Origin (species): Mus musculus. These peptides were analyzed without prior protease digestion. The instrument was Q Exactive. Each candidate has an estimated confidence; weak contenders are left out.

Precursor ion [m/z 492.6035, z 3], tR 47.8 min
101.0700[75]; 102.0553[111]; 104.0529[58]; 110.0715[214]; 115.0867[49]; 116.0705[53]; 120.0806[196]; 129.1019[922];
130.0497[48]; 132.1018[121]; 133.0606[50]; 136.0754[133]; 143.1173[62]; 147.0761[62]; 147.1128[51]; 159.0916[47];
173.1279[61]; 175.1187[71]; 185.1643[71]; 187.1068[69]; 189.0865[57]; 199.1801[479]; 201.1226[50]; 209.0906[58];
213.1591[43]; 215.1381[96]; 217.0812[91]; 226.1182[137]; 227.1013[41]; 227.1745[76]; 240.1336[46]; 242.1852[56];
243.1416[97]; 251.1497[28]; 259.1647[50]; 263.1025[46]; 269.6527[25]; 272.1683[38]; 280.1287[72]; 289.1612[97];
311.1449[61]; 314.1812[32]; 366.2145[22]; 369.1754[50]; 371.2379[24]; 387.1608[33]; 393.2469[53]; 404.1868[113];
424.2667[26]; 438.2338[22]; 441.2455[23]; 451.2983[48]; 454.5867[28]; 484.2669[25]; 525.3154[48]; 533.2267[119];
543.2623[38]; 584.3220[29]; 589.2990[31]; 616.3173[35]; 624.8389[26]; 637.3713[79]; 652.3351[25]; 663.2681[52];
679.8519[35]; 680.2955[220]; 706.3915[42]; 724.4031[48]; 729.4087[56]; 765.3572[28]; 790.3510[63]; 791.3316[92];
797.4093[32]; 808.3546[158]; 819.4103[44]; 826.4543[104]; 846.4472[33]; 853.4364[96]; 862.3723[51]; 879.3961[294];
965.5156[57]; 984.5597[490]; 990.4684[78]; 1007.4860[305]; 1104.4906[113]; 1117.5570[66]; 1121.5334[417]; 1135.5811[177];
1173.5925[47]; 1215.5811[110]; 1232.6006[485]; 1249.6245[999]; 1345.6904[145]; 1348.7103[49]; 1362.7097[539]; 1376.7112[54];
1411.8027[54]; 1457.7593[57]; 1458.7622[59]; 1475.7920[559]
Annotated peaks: 1249.62 [y10], 1475.79 [precursor], 1362.71 [y11], 1232.60 [y10-NH3], 199.18 [a2], 1121.53 [y9], 1007.49 [y8], 879.40 [y7], 680.30 [y5], 120.08 [Imm-F], 808.35 [y6], 1345.69 [y11-NH3], 533.23 [y4], 404.19 [y3], 102.06 [Imm-E], 289.16 [y2], 791.33 [y6-NH3], 990.47 [y8-NH3], 227.17 [b2], 101.07 [Imm-Q], 790.35 [y6-H2O], 242.19 [internal LK], 663.27 [y5-NH3], 862.37 [y7-NH3], 133.06 [y1], 451.30 [b4-H2O], 616.32 [y10-H2O²⁺], 387.16 [y3-NH3], 314.18 [internal NKA], 371.24 [internal KNK]
Ranking:
1. LLKNKAQFEDRN - 99%
Elemental formula: C64H106N20O20 | Calculated monoisotopic mass: 1474.7892 Da | Precursor mass error: -0.4 ppm | Share of listed intensity explained: 52% | Species: Mus musculus | Stretches of unproven order: none